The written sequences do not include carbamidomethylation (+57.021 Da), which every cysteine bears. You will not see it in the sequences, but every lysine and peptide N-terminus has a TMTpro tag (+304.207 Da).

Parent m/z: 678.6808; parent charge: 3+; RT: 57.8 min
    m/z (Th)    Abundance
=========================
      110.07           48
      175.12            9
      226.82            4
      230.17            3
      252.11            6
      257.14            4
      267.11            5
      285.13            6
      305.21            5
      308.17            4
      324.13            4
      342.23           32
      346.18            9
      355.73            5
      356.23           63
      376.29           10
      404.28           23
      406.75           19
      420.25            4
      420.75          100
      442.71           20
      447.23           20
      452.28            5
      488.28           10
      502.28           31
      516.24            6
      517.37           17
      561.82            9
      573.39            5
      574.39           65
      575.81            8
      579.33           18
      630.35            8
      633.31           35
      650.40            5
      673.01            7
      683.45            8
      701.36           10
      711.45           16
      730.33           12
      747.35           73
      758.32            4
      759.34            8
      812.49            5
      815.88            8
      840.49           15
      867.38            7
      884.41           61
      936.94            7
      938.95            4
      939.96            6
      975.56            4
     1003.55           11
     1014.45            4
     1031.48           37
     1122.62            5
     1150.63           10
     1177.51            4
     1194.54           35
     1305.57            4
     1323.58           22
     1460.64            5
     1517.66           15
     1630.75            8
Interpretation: VIGHEYFHNWTGNR 0.99
Molecular formula: C87[13C]7H133N25[15N]2O24
Matched intensity: 85%
Backbone bonds with an ion: 12 of 13
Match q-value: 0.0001
Observed mass: 2033.021 Da
Residues the ladder does not order: G12-N13
Marked peaks: H immonium = 110.07, y(1) = 175.12, HN internal = 252.11, FH-CO internal = 257.14, HE internal = 267.11, FH internal = 285.13, whole tag = 305.21, IGH internal = 308.17, GHE internal = 324.13, y(3) = 346.18, b(4)++ = 356.23, a(1) = 376.29, b(1) = 404.28, b(5)++ = 420.75, y(7)++ = 442.71, y(4) = 447.23, b(6)++ = 502.28, y(8)++ = 516.24, b(2) = 517.37, b(3) = 574.39, b(7)++ = 575.81, y(5) = 633.31, precursor-NH3+++ = 673.01, a(4) = 683.45, b(9)++ = 701.36, b(4) = 711.45, y(6)-NH3 = 730.33, y(6) = 747.35, y(12)++ = 759.34, a(5) = 812.49, y(13)++ = 815.88, b(5) = 840.49, y(7)-NH3 = 867.38, y(7) = 884.41, b(6) = 1003.55, y(8)-NH3 = 1014.45, y(8) = 1031.48, a(7) = 1122.62, b(7) = 1150.63, y(9)-NH3 = 1177.51, y(9) = 1194.54, y(10)-H2O = 1305.57, y(10) = 1323.58, y(11) = 1460.64, y(12) = 1517.66, y(13) = 1630.75

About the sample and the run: The peptides result from digestion with trypsin. Instrument for these spectra: Orbitrap Fusion Lumos.